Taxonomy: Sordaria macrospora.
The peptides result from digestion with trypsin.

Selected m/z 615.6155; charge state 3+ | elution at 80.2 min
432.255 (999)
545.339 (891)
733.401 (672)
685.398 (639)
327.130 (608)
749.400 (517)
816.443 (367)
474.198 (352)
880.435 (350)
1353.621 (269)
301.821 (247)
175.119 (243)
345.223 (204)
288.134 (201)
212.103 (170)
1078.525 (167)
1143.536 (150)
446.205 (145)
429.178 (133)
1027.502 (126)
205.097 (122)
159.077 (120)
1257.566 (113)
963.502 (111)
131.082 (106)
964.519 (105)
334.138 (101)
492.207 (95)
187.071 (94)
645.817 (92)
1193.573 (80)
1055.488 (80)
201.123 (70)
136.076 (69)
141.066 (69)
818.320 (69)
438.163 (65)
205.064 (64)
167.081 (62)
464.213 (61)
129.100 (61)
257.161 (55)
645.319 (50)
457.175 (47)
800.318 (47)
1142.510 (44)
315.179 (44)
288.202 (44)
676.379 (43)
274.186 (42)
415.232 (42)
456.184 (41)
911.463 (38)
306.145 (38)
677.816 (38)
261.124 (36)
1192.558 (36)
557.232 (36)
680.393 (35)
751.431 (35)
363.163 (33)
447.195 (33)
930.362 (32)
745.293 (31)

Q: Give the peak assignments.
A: 131.082 = a2, 141.066 = b2-H2O, 159.077 = b2, 175.119 = y1, 187.071 = internal GE, 201.123 = internal IS, 205.064 = internal M[Oxidation]G, 205.097 = internal FG, 212.103 = internal PN, 257.161 = y2-NH3, 274.186 = y2, 288.134 = b3-H2O, 306.145 = b3, 327.130 = internal PND, 334.138 = internal FGE, 345.223 = y3, 363.163 = b4, 415.232 = y4-NH3, 432.255 = y4, 464.213 = a5, 474.198 = b5-H2O, 492.207 = b5, 545.339 = y5, 676.379 = y6, 733.401 = y7, 800.318 = b8-H2O, 816.443 = y8-CH4SO, 880.435 = y8, 963.502 = y9-CH4SO, 1027.502 = y9, 1078.525 = y10-CH4SO, 1353.621 = y12

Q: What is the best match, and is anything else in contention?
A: GTFGEPNDFM[Oxidation]GMISAVR (prob. 0.95)